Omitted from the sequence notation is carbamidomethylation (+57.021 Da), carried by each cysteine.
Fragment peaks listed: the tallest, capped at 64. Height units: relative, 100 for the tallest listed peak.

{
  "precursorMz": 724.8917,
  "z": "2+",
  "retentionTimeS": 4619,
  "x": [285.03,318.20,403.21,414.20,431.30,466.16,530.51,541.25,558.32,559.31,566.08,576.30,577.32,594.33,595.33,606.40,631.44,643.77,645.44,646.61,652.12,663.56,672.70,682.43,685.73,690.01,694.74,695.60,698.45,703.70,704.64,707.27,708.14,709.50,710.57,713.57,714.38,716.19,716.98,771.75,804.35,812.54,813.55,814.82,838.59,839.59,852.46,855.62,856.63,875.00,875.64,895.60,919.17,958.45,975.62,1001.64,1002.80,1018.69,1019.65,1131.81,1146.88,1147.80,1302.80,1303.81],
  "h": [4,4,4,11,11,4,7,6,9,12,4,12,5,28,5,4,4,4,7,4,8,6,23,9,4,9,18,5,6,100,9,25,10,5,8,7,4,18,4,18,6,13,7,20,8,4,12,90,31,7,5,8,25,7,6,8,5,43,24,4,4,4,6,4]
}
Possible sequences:
1. AGSSQYPIDVLK(carb)K | probable
Chemical formula: C64H105N17O21
Monoisotopic mass: 1447.7671 Da
Precursor error: +1.2 ppm
Matched intensity: 42%
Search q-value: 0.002
Protein: Oligopeptidase PepF (pepF, O31605)
Residues: 623-635
Species: Bacillus subtilis
Neutral mass: 1447.769 Da
Residues the ladder does not order: A1-S4, P7-I8, V10-L11, K12-K13
Fragment matches: 318.20: y2, 403.21: a5, 414.20: b5-NH3, 431.30: b5 or y3, 530.51: y4, 576.30: b6-H2O, 594.33: b6, 595.33: b6 isotope, 645.44: y5, 646.61: y5 isotope, 716.19: prec-H2O 2+, 804.35: b8, 838.59: y7-NH3, 839.59: y7-NH3 isotope, 855.62: y7, 856.63: y7 isotope, 1001.64: y8-NH3, 1002.80: y8-NH3 isotope, 1018.69: y8, 1019.65: y8 isotope, 1146.88: y9

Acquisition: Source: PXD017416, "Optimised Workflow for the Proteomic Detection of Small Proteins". Species sampled: Bacillus subtilis subsp. subtilis str. 168. The sample: strain: 168 trp+; material: cells; extract: Lys-C digest; method: LTQ Orbitrap Elite, CID. Frag. method: CID. Expect fragment mass errors of up to 0.5 m/z.